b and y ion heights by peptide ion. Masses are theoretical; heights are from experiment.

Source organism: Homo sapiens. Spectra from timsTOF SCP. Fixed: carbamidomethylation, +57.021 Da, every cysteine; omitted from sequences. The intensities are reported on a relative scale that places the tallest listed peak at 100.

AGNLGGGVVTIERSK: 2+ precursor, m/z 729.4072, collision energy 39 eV
(234.145,87) <y2>
(243.109,87) <b3>
(356.193,89) <b4>
(390.246,55) <y3>
(413.214,75) <b5>
(626.326,58) <b8>
(632.373,100) <y5>
(725.394,68) <b9>
(733.420,62) <y6>
(832.489,78) <y7>
(931.557,29) <y8>
(988.579,44) <y9>
(1045.600,51) <y10>
(1102.621,48) <y11>

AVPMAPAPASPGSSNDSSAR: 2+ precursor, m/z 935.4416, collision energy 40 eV
(399.206,34) <b4>
(420.220,32) <y4>
(470.243,100) <b5>
(535.247,29) <y5>
(567.296,31) <b6>
(638.333,20) <b7>
(736.322,45) <y7>
(893.455,28) <b10>
(977.428,20) <y10>
(1135.497,23) <y12>
(1232.550,12) <y13>
(1400.640,23) <y15>

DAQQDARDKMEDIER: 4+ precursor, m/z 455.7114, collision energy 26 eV
(304.162,36) <y2>
(315.130,9) <b3>
(393.180,29) <b7^2>
(417.246,44) <y3>
(532.273,38) <y4>
(596.293,42) <y9^2>
(631.812,41) <y10^2>
(661.315,100) <y5>
(689.325,44) <y11^2>
(753.354,45) <y12^2>
(758.838,23) <b13^2>
(792.356,18) <y6>
(1035.478,28) <y8>

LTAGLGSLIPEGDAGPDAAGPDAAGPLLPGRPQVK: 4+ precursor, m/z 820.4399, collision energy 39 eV
(391.238,57) <y7^2>
(513.303,37) <b6>
(552.848,97) <y10^2>
(616.877,100) <y12^2>
(713.419,40) <b8>
(781.468,83) <y7>
(786.946,56) <y16^2>
(826.503,34) <b9>
(894.552,44) <y8>
(964.023,71) <y20^2>

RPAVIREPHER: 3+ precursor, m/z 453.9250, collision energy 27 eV
(304.162,46) <y2>
(411.751,90) <b7^2>
(441.220,75) <y3>
(460.277,72) <b8^2>
(528.807,100) <b9^2>
(537.351,43) <b5>
(538.273,49) <y4>
(593.328,78) <b10^2>
(602.333,75) <y10^2>
(667.316,46) <y5>

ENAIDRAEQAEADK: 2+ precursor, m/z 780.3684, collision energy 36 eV
(244.093,100) <b2>
(262.140,93) <y2>
(333.177,65) <y3>
(462.219,52) <y4>
(533.257,50) <y5>
(543.241,67) <b5>
(699.342,44) <b6>
(861.395,44) <y8>
(899.422,28) <b8>
(1098.517,37) <b10>
(1227.560,38) <b11>
(1298.597,31) <b12>